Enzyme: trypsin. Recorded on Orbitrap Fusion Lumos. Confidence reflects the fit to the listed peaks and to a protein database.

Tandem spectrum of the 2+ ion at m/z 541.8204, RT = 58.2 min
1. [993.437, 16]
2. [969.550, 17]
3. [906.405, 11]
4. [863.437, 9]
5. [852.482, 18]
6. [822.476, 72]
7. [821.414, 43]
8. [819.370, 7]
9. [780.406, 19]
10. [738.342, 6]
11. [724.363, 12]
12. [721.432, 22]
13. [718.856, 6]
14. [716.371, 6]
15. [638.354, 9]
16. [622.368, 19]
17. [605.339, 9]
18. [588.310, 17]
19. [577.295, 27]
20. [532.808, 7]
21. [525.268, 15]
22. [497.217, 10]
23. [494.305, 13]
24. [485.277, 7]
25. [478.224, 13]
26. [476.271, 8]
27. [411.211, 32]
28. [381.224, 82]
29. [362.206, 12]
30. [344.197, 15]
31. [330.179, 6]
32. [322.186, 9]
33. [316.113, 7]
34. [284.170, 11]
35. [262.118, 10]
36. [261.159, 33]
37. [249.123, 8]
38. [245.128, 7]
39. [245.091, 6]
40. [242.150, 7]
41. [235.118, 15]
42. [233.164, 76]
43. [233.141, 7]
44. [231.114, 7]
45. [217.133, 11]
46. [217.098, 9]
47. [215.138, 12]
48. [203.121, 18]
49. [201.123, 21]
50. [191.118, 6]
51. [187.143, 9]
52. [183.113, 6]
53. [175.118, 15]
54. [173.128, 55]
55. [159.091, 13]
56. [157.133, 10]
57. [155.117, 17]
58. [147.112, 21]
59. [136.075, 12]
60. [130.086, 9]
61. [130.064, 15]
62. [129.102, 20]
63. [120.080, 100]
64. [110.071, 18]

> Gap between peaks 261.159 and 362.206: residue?
gap=101.047; residue=threonine (T); residue mass=101.048

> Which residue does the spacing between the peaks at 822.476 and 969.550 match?
A gap of 147.074 fits phenylalanine (F), residue mass 147.068.

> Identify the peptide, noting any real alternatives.
LFTVQIPHK
Est. probability: 99%

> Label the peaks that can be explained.
120.080 imm(F); 381.224 y3; 233.164 a2; 822.476 y7; 173.128 int(TV-CO); 261.159 b2; 721.432 y6; 147.112 y1; 201.123 int(TV); 129.102 y1-H2O; 622.368 y5; 110.071 imm(H); 969.550 y8; 344.197 b3-H2O; 235.118 int(PH); 494.305 y4; 362.206 b3; 284.170 y2; 130.086 y1-NH3; 605.339 y5-NH3; 249.123 int(FT); 476.271 y8-H2O²⁺; 242.150 int(QI); 485.277 y8²⁺; 532.808 prec-H2O²⁺; 183.113 int(TV-H2O)
Probably co-isolated: FNPFVTSDR (2+, m/z 541.77): 175.118 y1; 262.118 b2; 478.224 y4; 577.295 y5; 724.363 y6; 821.414 y7